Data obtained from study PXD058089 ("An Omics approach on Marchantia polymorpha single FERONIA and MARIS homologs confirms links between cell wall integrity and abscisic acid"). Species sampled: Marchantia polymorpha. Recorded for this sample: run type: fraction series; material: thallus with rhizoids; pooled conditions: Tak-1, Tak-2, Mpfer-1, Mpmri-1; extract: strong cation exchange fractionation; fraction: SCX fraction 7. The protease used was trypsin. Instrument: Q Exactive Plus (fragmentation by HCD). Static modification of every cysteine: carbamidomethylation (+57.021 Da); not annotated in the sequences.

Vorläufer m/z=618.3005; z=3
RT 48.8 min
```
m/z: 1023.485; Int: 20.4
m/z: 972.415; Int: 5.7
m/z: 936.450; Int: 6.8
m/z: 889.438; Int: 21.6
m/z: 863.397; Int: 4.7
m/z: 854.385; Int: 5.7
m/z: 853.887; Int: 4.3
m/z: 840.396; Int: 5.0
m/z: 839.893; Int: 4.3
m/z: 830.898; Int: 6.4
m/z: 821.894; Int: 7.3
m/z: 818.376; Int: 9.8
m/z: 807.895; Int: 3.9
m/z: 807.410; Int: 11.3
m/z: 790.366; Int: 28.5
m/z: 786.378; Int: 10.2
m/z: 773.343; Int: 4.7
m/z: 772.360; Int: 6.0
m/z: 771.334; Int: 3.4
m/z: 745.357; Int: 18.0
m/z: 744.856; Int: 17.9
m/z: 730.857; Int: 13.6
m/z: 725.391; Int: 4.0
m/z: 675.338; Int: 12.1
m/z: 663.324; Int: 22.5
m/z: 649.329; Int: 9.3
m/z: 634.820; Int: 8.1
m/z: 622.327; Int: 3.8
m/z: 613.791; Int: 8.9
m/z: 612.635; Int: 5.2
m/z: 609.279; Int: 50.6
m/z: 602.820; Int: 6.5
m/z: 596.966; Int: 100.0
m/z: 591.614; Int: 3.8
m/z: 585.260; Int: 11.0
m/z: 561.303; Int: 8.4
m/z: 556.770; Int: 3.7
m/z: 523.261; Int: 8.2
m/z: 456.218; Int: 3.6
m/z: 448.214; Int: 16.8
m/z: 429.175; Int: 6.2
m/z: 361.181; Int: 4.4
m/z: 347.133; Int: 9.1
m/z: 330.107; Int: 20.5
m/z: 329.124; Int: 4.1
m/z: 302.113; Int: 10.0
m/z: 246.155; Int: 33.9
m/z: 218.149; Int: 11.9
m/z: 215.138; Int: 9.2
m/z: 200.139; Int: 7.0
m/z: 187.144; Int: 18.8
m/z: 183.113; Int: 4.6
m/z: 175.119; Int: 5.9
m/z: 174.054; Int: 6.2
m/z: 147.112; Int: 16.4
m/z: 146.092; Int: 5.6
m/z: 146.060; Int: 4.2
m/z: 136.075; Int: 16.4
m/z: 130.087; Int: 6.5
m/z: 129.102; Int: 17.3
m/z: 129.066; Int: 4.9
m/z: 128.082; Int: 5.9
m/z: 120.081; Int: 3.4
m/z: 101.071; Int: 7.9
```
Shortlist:
1. [+42.0106]-AARDELREENVYM[+15.9949]AK (confident, 99%)
Formula: C77H125N23O28S
Precursor error: +0.6 ppm
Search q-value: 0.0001
Source protein: 14-3-3 domain-containing protein (AXG93_1130s1190, A0A176VJA6)
Position in protein: 2-16
Taxon: Marchantia polymorpha
Order taken from the database: A1-D4, L6-E9
Fragment matches:
- 129.102: y1-H2O
- 130.087: y1-NH3
- 136.075: immonium Y
- 147.112: y1
- 200.139: y2-H2O
- 218.149: y2
- 456.218: b4
- 556.770: b9++
- 585.260: b5
- 596.966: precursor-CH4SO+++
- 602.820: y10-CH4SO++
- 613.791: b10++
- 634.820: y10++
- 663.324: b11++
- 744.856: b12++
- 745.357: b12++ 13C
- 818.376: b13++
- 853.887: b14++
- 854.385: b14++ 13C